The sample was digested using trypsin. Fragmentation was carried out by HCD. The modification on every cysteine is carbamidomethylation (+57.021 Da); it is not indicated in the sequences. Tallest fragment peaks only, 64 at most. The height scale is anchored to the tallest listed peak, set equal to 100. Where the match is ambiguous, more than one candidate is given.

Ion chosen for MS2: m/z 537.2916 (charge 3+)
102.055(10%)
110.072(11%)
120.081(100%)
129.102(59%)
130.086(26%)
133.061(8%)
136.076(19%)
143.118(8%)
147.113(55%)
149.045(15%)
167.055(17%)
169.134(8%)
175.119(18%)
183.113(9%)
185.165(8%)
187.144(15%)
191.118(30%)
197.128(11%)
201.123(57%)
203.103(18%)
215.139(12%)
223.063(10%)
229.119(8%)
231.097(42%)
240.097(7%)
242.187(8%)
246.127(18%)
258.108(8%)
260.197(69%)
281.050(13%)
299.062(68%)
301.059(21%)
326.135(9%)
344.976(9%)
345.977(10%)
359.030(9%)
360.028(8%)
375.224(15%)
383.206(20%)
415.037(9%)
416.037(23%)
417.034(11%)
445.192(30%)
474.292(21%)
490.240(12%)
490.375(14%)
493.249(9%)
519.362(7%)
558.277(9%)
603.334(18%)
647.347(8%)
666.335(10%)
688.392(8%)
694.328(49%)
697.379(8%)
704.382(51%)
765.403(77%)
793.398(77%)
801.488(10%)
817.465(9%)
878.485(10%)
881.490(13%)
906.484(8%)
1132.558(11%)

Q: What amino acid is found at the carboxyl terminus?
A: Lysine (K).

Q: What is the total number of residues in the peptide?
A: 14 amino acid residues.

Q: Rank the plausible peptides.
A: AFDRFGVITEVDIK
Estimated confidence: 99%

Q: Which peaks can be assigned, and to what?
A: 102.055 immonium E; 120.081 immonium F; 129.102 y1-H2O; 130.086 y1-NH3; 147.113 y1; 191.118 a2; 242.187 y2-H2O; 260.197 y2; 375.224 y3; 445.192 internal TEVD; 474.292 y4; 490.240 b4; 603.334 y5; 666.335 a6; 694.328 b6; 704.382 y6; 765.403 a7; 793.398 b7; 817.465 y7; 878.485 a8; 906.484 b8

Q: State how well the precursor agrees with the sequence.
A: Against the calculated m/z of 537.2910, the error is +1.1 ppm.